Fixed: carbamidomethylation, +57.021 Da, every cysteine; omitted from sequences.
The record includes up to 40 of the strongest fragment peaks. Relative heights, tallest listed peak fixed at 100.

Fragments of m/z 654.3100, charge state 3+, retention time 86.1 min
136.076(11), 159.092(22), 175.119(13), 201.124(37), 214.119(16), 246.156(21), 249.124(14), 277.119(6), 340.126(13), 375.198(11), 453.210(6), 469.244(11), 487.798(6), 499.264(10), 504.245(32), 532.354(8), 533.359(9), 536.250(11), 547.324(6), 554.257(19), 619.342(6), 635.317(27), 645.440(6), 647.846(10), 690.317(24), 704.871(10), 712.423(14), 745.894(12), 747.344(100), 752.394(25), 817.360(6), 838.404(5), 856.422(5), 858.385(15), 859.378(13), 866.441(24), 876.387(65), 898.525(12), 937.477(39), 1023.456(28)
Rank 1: SDHLTVVNAFEGWEEAR selected as M+1
Probability: 90%
Calculated mass: 1958.9123 Da
Explained intensity: 77%
Cleavages seen: 13 of 16
Protein's organism: Homo sapiens
Neutral mass: 1959.908 Da (M+1 peak)
Stretches of unproven order: S1-H3
Fragment annotation:
* 159.092 = W immonium
* 175.119 = y(1)
* 201.124 = internal TV
* 214.119 = internal VN
* 246.156 = y(2)
* 249.124 = internal FE-CO
* 277.119 = internal FE
* 340.126 = b(3)
* 375.198 = y(3)
* 453.210 = b(4)
* 469.244 = b(9)^2
* 504.245 = y(4)
* 536.250 = b(5)-H2O
* 554.257 = b(5)
* 635.317 = b(6)-H2O
* 690.317 = y(5)
* 747.344 = y(6)
* 752.394 = b(7)
* 866.441 = b(8)
* 876.387 = y(7)
* 937.477 = b(9)
* 1023.456 = y(8)

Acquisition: In terms of species, the sample is from Homo sapiens. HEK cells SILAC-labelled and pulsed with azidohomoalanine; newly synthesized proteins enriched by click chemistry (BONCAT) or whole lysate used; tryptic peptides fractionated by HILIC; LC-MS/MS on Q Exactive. Conditions of this sample: material: cultured cells; fraction: HILIC fraction 10. Proteins were cut into peptides with trypsin. Fragmentation method: HCD.